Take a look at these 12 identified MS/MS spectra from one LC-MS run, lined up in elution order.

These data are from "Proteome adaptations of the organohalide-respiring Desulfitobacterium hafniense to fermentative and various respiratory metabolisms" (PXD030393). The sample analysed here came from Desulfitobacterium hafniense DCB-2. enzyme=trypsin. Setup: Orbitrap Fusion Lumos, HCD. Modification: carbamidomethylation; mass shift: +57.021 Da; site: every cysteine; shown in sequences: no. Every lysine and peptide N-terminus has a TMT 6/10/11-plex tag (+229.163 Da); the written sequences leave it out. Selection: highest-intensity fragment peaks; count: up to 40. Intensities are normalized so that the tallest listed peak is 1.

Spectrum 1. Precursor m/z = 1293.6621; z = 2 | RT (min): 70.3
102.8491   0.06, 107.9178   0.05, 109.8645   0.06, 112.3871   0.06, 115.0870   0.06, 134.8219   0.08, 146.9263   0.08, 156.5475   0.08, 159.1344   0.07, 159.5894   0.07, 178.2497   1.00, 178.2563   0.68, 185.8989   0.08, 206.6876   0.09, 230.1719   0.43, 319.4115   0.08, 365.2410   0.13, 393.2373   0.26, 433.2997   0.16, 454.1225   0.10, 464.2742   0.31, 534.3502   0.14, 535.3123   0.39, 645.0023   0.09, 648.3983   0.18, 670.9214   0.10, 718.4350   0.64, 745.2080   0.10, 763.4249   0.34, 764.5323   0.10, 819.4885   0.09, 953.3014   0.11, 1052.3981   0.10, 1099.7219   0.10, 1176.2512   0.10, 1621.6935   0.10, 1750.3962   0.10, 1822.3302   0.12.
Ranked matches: {"YAAIDTQSNEESQTTPSTGK": "highly likely"}
Identified fragments:
* 433.2997 = y2+
* 534.3502 = y3+
* 718.4350 = y5+
* 819.4885 = y6+
* 393.2373 = b1+
* 464.2742 = b2+
* 535.3123 = b3+
* 648.3983 = b4+
* 763.4249 = b5+
* 365.2410 = a1+
* 230.1719 = tag ion

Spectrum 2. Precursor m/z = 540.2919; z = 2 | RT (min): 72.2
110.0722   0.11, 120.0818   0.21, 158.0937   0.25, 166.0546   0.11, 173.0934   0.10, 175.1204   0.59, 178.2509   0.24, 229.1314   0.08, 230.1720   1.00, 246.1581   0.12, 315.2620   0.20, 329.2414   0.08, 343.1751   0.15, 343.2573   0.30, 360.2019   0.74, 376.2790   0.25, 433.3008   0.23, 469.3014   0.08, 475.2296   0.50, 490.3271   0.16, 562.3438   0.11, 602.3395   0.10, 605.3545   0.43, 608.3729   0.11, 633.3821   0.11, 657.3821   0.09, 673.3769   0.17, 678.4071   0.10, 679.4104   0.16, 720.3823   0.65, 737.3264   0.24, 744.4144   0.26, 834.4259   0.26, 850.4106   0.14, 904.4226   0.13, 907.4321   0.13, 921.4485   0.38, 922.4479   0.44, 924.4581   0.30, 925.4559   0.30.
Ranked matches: {"LFDDNAR": "almost certain"}
Identified fragments:
* 175.1204 = y1+
* 246.1581 = y2+
* 360.2019 = y3+
* 475.2296 = y4+
* 737.3264 = y6+
* 343.2573 = b1+
* 490.3271 = b2+
* 605.3545 = b3+
* 720.3823 = b4+
* 834.4259 = b5+
* 158.0937 = y1-NH3+
* 229.1314 = y2-NH3+
* 343.1751 = y3-NH3+
* 315.2620 = a1+
* 120.0818 = immonium F
* 230.1720 = tag ion

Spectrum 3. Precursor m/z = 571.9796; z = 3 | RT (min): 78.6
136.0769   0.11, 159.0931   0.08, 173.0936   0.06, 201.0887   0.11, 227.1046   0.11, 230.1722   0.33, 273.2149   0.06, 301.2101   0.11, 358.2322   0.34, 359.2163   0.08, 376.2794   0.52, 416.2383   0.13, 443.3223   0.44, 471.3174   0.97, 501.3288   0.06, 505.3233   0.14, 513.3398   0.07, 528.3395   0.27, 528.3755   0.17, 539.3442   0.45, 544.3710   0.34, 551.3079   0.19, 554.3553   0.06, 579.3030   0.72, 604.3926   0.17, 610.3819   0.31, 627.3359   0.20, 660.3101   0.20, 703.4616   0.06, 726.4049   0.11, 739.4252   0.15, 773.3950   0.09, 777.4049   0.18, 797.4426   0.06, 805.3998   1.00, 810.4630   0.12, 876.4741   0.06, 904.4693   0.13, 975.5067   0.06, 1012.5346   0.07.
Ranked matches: {"EGYPEVAEAYK": "almost certain"}
Identified fragments:
* 376.2794 = y1+
* 539.3442 = y2+
* 610.3819 = y3+
* 739.4252 = y4+
* 810.4630 = y5+
* 359.2163 = b1+
* 416.2383 = b2+
* 579.3030 = b3+
* 805.3998 = b5+
* 904.4693 = b6+
* 975.5067 = b7+
* 551.3079 = a3+
* 777.4049 = a5+
* 876.4741 = a6+
* 173.0936 = internal AE-CO
* 201.0887 = internal AE
* 227.1046 = internal PE
* 136.0769 = immonium Y
* 230.1722 = tag ion

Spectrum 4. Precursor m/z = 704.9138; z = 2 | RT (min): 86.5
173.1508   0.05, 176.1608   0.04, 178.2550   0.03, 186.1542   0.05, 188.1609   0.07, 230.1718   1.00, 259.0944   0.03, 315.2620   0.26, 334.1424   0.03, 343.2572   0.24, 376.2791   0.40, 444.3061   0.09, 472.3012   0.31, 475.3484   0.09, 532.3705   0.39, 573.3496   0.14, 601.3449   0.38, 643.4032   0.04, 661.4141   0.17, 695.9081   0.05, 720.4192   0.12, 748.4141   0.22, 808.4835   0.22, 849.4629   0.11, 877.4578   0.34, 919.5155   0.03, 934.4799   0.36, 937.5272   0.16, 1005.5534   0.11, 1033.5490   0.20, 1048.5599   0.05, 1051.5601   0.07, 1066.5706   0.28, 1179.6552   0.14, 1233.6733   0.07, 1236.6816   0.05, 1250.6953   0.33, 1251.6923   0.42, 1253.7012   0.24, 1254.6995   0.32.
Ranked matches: {"IEEFEGVK": "almost certain"}
Identified fragments:
* 376.2791 = y1+
* 475.3484 = y2+
* 532.3705 = y3+
* 661.4141 = y4+
* 808.4835 = y5+
* 937.5272 = y6+
* 1066.5706 = y7+
* 343.2572 = b1+
* 472.3012 = b2+
* 601.3449 = b3+
* 748.4141 = b4+
* 877.4578 = b5+
* 934.4799 = b6+
* 1033.5490 = b7+
* 643.4032 = y4-H2O+
* 919.5155 = y6-H2O+
* 1048.5599 = y7-H2O+
* 315.2620 = a1+
* 444.3061 = a2+
* 573.3496 = a3+
* 720.4192 = a4+
* 849.4629 = a5+
* 1005.5534 = a7+
* 695.9081 = p-H2O++
* 259.0944 = internal EE
* 334.1424 = internal FEG
* 230.1718 = tag ion

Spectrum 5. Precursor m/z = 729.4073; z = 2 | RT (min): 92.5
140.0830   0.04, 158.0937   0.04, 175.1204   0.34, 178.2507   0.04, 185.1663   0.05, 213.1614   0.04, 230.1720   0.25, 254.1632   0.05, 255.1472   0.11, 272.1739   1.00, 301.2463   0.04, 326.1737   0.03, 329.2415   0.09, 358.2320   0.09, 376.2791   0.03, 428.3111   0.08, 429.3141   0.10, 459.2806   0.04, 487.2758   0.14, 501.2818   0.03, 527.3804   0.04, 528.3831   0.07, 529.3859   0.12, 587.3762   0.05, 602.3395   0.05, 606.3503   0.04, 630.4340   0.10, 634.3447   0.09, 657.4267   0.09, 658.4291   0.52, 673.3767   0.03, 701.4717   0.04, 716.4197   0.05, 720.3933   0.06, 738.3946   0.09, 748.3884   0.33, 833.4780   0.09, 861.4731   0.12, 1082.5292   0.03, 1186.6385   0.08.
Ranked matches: {"QEFNLPLDPR": "almost certain"}
Identified fragments:
* 175.1204 = y1+
* 272.1739 = y2+
* 358.2320 = b1+
* 487.2758 = b2+
* 634.3447 = b3+
* 748.3884 = b4+
* 861.4731 = b5+
* 1186.6385 = b8+
* 158.0937 = y1-NH3+
* 254.1632 = y2-H2O+
* 255.1472 = y2-NH3+
* 459.2806 = a2+
* 606.3503 = a3+
* 720.3933 = a4+
* 833.4780 = a5+
* 326.1737 = internal PLD
* 230.1720 = tag ion

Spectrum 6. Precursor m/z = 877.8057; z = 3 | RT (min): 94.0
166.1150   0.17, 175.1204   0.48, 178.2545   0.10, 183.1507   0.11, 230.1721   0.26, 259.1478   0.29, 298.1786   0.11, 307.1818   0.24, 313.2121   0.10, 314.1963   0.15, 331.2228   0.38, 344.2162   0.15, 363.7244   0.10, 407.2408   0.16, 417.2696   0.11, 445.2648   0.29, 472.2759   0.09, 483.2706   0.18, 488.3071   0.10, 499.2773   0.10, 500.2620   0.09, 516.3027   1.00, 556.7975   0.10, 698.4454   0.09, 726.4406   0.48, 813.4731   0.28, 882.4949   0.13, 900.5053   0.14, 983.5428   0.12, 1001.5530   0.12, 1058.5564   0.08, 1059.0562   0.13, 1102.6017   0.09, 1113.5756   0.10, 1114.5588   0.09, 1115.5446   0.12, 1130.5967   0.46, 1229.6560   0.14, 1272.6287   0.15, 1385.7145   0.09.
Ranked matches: {"NTAPLSSTEVLSASGLELDADRR": "almost certain"}
Identified fragments:
* 175.1204 = y1+
* 331.2228 = y2+
* 166.1150 = y2++
* 259.1478 = y4++
* 1058.5564 = y20++
* 344.2162 = b1+
* 445.2648 = b2+
* 516.3027 = b3+
* 726.4406 = b5+
* 813.4731 = b6+
* 900.5053 = b7+
* 1001.5530 = b8+
* 1130.5967 = b9+
* 313.2121 = y2-H2O+
* 314.1963 = y2-NH3+
* 500.2620 = y4-NH3+
* 1114.5588 = y10-NH3+
* 1272.6287 = y12-NH3+
* 1385.7145 = y13-NH3+
* 499.2773 = b3-NH3+
* 882.4949 = b7-H2O+
* 983.5428 = b8-H2O+
* 1113.5756 = b9-NH3+
* 417.2696 = a2+
* 488.3071 = a3+
* 698.4454 = a5+
* 1102.6017 = a9+
* 298.1786 = internal PLS
* 230.1721 = tag ion
* 1059.0562 = y20++ isotope

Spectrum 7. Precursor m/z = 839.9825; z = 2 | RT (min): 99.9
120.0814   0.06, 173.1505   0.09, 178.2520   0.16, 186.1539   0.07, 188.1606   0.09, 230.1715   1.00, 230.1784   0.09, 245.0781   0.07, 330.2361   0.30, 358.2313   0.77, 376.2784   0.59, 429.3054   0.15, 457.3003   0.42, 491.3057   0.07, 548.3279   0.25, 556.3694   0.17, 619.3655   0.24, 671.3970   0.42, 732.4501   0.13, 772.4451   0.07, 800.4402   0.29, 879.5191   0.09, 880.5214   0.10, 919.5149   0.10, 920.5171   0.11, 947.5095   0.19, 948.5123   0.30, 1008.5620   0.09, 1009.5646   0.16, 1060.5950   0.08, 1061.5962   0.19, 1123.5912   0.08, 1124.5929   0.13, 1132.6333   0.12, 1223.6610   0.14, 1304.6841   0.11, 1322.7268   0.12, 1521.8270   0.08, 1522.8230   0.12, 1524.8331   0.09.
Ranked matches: {"QVVDEFLAGDK": "almost certain"}
Identified fragments:
* 376.2784 = y1+
* 491.3057 = y2+
* 548.3279 = y3+
* 619.3655 = y4+
* 732.4501 = y5+
* 879.5191 = y6+
* 1008.5620 = y7+
* 1123.5912 = y8+
* 358.2313 = b1+
* 457.3003 = b2+
* 556.3694 = b3+
* 671.3970 = b4+
* 800.4402 = b5+
* 947.5095 = b6+
* 1060.5950 = b7+
* 330.2361 = a1+
* 429.3054 = a2+
* 772.4451 = a5+
* 919.5149 = a6+
* 245.0781 = internal DE
* 120.0814 = immonium F
* 230.1715 = tag ion
* 920.5171 = a6+ isotope

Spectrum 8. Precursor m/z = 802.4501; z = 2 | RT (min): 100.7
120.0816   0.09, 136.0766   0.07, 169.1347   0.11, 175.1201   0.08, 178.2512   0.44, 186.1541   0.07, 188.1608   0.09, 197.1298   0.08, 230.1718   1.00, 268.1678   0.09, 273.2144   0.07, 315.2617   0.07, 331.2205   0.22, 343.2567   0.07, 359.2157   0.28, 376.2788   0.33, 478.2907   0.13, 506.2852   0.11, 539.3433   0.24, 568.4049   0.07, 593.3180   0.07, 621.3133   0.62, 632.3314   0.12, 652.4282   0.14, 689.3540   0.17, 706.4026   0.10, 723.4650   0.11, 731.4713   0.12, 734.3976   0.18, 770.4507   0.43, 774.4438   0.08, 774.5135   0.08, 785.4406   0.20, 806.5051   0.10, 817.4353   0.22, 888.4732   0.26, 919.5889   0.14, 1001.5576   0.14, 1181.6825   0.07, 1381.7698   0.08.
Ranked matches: {"EFDLM(ox)AIYK": "almost certain"}
Identified fragments:
* 376.2788 = y1+
* 539.3433 = y2+
* 652.4282 = y3+
* 723.4650 = y4+
* 359.2157 = b1+
* 506.2852 = b2+
* 621.3133 = b3+
* 734.3976 = b4+
* 806.5051 = y5-CH4SO+
* 919.5889 = y6-CH4SO+
* 1181.6825 = y8-CH4SO+
* 817.4353 = b5-CH4SO+
* 888.4732 = b6-CH4SO+
* 1001.5576 = b7-CH4SO+
* 331.2205 = a1+
* 478.2907 = a2+
* 593.3180 = a3+
* 706.4026 = a4+
* 770.4507 = p-CH4SO++
* 120.0816 = immonium F
* 136.0766 = immonium Y
* 230.1718 = tag ion

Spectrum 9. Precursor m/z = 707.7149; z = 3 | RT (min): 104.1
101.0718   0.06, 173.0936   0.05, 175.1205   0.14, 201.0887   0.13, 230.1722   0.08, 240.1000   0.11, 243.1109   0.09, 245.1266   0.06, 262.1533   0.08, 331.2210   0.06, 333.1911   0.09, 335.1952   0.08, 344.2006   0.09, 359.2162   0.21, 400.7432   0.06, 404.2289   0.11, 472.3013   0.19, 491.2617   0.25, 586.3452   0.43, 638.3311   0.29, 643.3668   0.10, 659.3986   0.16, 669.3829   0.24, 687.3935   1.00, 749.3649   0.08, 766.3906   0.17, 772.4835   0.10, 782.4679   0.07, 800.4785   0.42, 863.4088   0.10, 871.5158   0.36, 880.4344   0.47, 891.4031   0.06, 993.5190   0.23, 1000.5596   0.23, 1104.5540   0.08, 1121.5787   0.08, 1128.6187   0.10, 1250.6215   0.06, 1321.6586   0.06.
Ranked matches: {"EINTLAEQLNQFSAASR": "almost certain"}
Identified fragments:
* 175.1205 = y1+
* 262.1533 = y2+
* 333.1911 = y3+
* 404.2289 = y4+
* 491.2617 = y5+
* 638.3311 = y6+
* 766.3906 = y7+
* 880.4344 = y8+
* 993.5190 = y9+
* 1121.5787 = y10+
* 1250.6215 = y11+
* 1321.6586 = y12+
* 359.2162 = b1+
* 472.3013 = b2+
* 586.3452 = b3+
* 687.3935 = b4+
* 800.4785 = b5+
* 871.5158 = b6+
* 1000.5596 = b7+
* 1128.6187 = b8+
* 245.1266 = y2-NH3+
* 749.3649 = y7-NH3+
* 863.4088 = y8-NH3+
* 1104.5540 = y10-NH3+
* 669.3829 = b4-H2O+
* 782.4679 = b5-H2O+
* 331.2210 = a1+
* 659.3986 = a4+
* 772.4835 = a5+
* 173.0936 = internal AE-CO
* 201.0887 = internal AE
* 243.1109 = internal NQ
* 101.0718 = immonium Q
* 230.1722 = tag ion

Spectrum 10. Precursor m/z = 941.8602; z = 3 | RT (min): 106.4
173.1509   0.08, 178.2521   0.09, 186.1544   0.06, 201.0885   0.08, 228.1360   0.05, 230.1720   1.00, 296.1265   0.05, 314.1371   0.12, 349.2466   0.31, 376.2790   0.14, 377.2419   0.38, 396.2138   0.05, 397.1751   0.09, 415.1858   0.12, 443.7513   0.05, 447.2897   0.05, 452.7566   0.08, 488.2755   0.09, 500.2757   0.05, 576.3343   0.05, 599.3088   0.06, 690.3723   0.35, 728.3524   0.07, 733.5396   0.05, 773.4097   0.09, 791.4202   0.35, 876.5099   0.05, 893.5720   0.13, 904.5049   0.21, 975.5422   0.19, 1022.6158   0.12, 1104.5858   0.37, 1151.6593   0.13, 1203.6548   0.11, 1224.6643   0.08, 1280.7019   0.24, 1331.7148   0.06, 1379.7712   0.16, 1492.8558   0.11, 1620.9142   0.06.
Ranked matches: {"FPTDTLAEVQLVEEECKK": "almost certain"}
Identified fragments:
* 376.2790 = y1+
* 733.5396 = y2+
* 893.5720 = y3+
* 447.2897 = y3++
* 1022.6158 = y4+
* 1151.6593 = y5+
* 576.3343 = y5++
* 1280.7019 = y6+
* 1379.7712 = y7+
* 1492.8558 = y8+
* 1620.9142 = y9+
* 377.2419 = b1+
* 690.3723 = b4+
* 791.4202 = b5+
* 904.5049 = b6+
* 975.5422 = b7+
* 1104.5858 = b8+
* 1203.6548 = b9+
* 1331.7148 = b10+
* 773.4097 = b5-H2O+
* 349.2466 = a1+
* 876.5099 = a6+
* 201.0885 = internal AE
* 228.1360 = internal VQ
* 296.1265 = internal PTD-H2O
* 314.1371 = internal PTD
* 415.1858 = internal PTDT
* 599.3088 = internal PTDTLA
* 230.1720 = tag ion

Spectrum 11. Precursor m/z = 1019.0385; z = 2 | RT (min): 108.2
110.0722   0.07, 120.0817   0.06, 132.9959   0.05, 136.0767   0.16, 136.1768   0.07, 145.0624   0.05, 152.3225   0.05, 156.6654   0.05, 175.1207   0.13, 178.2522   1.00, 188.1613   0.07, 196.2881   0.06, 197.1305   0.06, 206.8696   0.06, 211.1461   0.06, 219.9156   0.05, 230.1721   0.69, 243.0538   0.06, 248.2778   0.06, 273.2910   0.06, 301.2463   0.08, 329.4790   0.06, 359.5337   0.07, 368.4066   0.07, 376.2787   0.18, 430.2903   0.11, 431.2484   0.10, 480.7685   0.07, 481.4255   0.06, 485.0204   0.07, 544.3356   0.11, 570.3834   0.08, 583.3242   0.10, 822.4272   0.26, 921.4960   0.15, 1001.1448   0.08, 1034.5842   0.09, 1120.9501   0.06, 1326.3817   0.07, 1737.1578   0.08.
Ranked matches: {"NSIYDVLINEVPM(ox)ER": "highly likely"}
Identified fragments:
* 175.1207 = y1+
* 431.2484 = b2+
* 544.3356 = b3+
* 822.4272 = b5+
* 921.4960 = b6+
* 1034.5842 = b7+
* 583.3242 = y5-CH4SO+
* 136.0767 = immonium Y
* 230.1721 = tag ion

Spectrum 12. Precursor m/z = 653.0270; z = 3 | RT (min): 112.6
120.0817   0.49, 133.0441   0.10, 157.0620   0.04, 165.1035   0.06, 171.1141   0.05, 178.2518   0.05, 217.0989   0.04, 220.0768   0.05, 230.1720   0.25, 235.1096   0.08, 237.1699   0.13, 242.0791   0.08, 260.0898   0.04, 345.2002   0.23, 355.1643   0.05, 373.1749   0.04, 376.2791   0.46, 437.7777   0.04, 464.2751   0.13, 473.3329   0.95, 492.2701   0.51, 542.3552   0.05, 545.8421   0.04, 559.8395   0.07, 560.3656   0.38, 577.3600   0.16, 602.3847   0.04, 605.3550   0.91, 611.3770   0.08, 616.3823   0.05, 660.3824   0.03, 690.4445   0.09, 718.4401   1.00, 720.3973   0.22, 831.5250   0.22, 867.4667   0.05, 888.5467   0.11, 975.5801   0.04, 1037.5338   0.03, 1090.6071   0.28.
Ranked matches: {"DFILLGSDFCSPK": "almost certain"}
Identified fragments:
* 376.2791 = y1+
* 473.3329 = y2+
* 237.1699 = y2++
* 560.3656 = y3+
* 720.3973 = y4+
* 867.4667 = y5+
* 345.2002 = b1+
* 492.2701 = b2+
* 605.3550 = b3+
* 718.4401 = b4+
* 831.5250 = b5+
* 888.5467 = b6+
* 975.5801 = b7+
* 1090.6071 = b8+
* 542.3552 = y3-H2O+
* 464.2751 = a2+
* 577.3600 = a3+
* 690.4445 = a4+
* 171.1141 = internal LG
* 242.0791 = internal GSD-H2O
* 260.0898 = internal GSD
* 373.1749 = internal LGSD
* 120.0817 = immonium F
* 133.0441 = immonium C(cam)
* 230.1720 = tag ion